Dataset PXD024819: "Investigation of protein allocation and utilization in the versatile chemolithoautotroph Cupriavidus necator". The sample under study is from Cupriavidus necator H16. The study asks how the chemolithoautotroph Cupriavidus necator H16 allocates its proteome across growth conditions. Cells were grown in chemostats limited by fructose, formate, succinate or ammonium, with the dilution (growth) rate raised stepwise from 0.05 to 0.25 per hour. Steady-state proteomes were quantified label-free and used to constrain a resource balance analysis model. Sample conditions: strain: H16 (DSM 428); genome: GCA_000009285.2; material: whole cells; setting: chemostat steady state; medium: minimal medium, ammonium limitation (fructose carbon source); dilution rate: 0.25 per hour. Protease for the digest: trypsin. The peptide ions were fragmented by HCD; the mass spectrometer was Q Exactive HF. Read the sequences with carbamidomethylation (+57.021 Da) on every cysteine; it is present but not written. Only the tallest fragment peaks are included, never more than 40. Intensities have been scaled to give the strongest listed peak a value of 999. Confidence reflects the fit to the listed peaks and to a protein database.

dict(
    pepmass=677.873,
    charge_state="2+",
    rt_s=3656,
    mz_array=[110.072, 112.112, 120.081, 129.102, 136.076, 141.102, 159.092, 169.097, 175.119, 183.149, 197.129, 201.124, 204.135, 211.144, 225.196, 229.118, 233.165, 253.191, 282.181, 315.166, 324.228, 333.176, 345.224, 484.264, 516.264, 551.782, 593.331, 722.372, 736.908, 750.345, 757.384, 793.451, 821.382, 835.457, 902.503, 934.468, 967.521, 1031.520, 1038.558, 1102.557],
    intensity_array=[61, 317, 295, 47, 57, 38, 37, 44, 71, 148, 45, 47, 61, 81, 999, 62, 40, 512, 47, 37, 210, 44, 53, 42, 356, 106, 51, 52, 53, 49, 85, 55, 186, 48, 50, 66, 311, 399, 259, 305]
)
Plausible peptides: {"(+26)-LIAPIAM(ox)EEGLR": 0.75}
Peak annotations: 225.196 (a2); 253.191 (b2); 1031.520 (y9); 516.264 (y9^2+); 112.112 (a1); 967.521 (y9-CH4SO); 1102.557 (y10); 1038.558 (y10-CH4SO); 324.228 (b3); 821.382 (y7); 183.149 (internal PI-CO); 551.782 (y10^2+); 757.384 (y7-CH4SO); 211.144 (internal PI); 175.119 (y1); 934.468 (y8); 345.224 (y3); 750.345 (y6); 282.181 (internal IAP); 169.097 (internal AP); 484.264 (y9-CH4SO^2+); 141.102 (internal AP-CO)